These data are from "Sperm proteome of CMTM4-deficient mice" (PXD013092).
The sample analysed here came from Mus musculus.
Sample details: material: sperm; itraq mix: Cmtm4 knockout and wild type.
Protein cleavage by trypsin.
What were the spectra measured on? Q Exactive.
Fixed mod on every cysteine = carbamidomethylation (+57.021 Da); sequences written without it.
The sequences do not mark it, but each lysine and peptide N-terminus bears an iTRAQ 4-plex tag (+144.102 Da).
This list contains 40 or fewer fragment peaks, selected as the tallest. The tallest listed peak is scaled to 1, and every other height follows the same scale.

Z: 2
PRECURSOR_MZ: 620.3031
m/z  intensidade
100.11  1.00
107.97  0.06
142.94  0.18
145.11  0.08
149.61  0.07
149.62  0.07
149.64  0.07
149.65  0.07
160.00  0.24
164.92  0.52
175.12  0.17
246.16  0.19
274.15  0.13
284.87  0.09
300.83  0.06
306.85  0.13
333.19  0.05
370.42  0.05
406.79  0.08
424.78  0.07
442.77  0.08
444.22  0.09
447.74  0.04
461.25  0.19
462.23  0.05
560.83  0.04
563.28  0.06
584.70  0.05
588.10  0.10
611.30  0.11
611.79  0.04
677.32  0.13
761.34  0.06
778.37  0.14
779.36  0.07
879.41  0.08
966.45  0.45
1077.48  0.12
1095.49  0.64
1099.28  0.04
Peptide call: ESTTSEQSAR (99%)
Modifications: only the fixed ones
Calculated mass: 1238.5861 Da
Precursor mass error: +4.5 ppm
Matched intensity: 35%
Bonds covered: 8 of 9
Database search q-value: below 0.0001
Protein: ATP synthase F(1) complex subunit gamma, mitochondrial (Atp5f1c, Q91VR2)
Residues: 244-253
Protein's organism: Mus musculus
Order taken from the database: S5-E6
Peak annotations:
145.11 → intact tag
175.12 → y1
246.16 → y2
274.15 → b1
333.19 → y3
444.22 → b3-H2O
461.25 → y4
462.23 → b3
563.28 → b4
611.30 → precursor-H2O++
611.79 → precursor-NH3++
677.32 → y6
761.34 → b6-H2O
778.37 → y7
779.36 → b6
879.41 → y8
966.45 → y9